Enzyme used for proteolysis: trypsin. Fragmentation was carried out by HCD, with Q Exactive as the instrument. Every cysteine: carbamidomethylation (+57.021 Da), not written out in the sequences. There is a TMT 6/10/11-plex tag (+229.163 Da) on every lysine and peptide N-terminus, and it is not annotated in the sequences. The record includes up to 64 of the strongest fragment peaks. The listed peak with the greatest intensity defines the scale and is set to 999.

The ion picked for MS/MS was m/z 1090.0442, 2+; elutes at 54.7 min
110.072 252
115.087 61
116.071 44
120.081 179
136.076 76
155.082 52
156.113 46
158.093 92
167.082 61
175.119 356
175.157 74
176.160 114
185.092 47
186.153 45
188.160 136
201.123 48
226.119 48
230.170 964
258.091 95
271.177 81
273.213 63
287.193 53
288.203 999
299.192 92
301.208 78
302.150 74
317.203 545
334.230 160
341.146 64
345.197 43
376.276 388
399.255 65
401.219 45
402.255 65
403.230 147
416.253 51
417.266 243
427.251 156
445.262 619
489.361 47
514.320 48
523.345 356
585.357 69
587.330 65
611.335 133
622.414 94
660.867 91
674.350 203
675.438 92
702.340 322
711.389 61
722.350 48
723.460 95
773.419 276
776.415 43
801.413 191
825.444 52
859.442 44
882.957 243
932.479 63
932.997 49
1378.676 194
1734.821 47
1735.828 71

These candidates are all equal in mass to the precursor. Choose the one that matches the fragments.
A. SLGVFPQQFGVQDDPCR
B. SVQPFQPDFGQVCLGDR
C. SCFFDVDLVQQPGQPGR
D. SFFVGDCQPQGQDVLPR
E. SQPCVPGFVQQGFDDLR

Final answer: E, SQPCVPGFVQQGFDDLR.

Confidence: 99%
What each peak is:
- 120.081: imm F
- 155.082: internal PG
- 158.093: y1-NH3
- 175.119: y1
- 226.119: internal QP
- 230.170: cleaved tag
- 258.091: internal PC
- 271.177: y2-NH3
- 288.203: y2
- 302.150: internal PGF
- 317.203: b1
- 401.219: internal VPGF
- 403.230: y3
- 417.266: a2
- 427.251: b2-H2O
- 445.262: b2
- 514.320: a3
- 674.350: a4
- 702.340: b4
- 722.350: y6
- 773.419: a5
- 801.413: b5
- 1378.676: y12
- 1734.821: y15
- 1735.828: y15 M+1